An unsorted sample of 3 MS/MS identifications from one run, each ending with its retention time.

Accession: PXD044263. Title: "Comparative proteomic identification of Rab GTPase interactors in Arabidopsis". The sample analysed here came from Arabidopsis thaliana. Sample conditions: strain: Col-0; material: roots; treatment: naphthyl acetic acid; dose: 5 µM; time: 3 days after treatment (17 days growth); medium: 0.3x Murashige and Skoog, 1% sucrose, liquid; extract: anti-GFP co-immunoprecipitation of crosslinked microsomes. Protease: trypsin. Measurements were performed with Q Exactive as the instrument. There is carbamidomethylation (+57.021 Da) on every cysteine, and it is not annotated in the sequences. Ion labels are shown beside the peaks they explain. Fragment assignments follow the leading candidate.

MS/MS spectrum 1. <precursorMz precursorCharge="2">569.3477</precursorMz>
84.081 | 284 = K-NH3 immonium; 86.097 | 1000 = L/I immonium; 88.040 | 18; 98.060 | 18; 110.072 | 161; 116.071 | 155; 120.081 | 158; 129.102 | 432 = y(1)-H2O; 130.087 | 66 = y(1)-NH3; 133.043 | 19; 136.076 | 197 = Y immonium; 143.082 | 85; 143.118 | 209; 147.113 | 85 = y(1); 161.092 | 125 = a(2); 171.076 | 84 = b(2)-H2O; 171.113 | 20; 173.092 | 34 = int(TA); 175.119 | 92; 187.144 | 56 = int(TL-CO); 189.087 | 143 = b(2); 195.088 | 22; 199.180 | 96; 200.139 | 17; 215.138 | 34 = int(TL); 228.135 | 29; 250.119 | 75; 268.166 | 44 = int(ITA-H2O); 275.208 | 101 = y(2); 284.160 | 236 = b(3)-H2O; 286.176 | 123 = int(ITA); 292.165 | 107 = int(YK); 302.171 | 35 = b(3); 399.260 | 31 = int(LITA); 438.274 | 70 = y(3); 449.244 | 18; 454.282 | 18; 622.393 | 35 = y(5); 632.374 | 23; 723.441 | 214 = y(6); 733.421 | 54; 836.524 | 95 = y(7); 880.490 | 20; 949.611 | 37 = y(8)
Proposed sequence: STLITALYKK - confident, 99%
Elution time: 48.2 minutes

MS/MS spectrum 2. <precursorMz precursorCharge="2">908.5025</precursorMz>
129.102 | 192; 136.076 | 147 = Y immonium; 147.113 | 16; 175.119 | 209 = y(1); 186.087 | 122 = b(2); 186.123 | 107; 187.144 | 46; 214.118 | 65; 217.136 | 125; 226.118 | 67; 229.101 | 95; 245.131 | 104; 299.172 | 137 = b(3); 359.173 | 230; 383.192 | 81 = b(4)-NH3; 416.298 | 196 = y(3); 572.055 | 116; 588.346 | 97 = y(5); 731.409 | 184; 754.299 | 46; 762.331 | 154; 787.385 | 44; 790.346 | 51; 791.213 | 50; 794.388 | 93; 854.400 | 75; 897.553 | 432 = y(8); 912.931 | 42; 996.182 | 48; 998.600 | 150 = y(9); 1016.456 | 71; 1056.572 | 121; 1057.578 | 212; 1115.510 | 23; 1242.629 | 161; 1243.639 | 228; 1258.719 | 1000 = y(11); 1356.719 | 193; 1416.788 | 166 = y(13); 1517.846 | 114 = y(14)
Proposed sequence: QGLTGTPYTPLVGDIKR - confident, 99%
Probable co-eluting peptide: IMNVLGEPIDERGEIK/2 at m/z 906.98, with y(1) = 147.113, b(2) = 245.131, b(3) = 359.173, y(6) = 731.409, y(9) = 1056.572, y(11) = 1242.629
Elution time: 58.4 minutes

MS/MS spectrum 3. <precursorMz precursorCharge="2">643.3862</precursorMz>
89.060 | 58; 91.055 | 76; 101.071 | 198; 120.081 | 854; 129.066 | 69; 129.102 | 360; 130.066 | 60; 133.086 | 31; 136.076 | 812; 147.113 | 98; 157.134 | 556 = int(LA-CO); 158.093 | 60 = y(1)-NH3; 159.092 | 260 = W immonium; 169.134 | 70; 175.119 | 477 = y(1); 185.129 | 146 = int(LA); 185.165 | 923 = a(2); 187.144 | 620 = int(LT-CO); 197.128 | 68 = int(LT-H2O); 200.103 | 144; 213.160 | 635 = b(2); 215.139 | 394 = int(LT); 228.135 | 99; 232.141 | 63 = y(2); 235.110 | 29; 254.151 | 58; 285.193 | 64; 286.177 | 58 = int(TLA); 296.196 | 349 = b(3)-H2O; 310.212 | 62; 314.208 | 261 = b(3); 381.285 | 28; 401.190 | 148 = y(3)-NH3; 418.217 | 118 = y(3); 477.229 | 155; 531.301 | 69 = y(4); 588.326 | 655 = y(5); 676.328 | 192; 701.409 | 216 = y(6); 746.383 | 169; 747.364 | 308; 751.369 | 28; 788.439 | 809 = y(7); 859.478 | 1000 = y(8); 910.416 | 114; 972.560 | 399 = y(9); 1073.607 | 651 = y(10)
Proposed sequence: VLTLASLGIWGR - confident, 99%
Elution time: 84.2 minutes